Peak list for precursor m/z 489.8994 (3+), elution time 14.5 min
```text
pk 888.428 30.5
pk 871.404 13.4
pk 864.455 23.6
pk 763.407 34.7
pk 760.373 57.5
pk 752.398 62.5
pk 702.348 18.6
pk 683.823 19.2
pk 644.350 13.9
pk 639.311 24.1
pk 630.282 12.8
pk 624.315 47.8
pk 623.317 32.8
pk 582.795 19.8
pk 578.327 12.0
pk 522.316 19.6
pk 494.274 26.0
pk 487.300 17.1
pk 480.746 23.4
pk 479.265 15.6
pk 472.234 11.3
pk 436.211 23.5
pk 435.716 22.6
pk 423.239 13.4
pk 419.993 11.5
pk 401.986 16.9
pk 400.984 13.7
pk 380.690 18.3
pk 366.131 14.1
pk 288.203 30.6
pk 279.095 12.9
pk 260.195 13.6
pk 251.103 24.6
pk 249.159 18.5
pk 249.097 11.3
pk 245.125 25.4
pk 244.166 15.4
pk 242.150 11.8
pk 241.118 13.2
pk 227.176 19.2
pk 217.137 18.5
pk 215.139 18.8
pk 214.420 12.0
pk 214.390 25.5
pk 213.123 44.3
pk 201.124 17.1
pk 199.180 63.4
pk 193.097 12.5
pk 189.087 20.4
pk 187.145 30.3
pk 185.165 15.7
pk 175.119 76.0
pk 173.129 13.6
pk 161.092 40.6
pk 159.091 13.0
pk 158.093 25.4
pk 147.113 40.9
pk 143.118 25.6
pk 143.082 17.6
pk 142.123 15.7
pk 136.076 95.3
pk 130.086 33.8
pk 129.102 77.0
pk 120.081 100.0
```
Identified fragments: 175.119 [y1 +R]; 423.239 [y3 +FT]; 494.274 [y4 +A]; 623.317 [y5 +E]; 760.373 [y6 +H]; 380.690 [y6 2+]; 888.428 [y7 +Q]; 582.795 [y9 2+ +YL]; 683.823 [y11 2+ +SD]; 189.087 [b2 +TS]; 158.093 [y1-NH3]; 871.404 [y7-NH3]; 435.716 [y7-H2O 2+]; 436.211 [y7-NH3 2+]; 161.092 [a2]; 366.131 [int(SDY)]; 120.081 [imm(F)]; 136.076 [imm(Y)]
Candidate peptides:
#1 TSDYLQHEAFTR (prob. 0.99)
Calculated mass: 1466.6790 Da
Precursor error: -1.8 ppm
Backbone bonds with an ion: 9 of 11
Residues the ladder does not order: Y4-L5, F10-T11

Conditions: The digest was prepared with trypsin. Fragmentation was carried out by HCD, with Q Exactive HF as the instrument.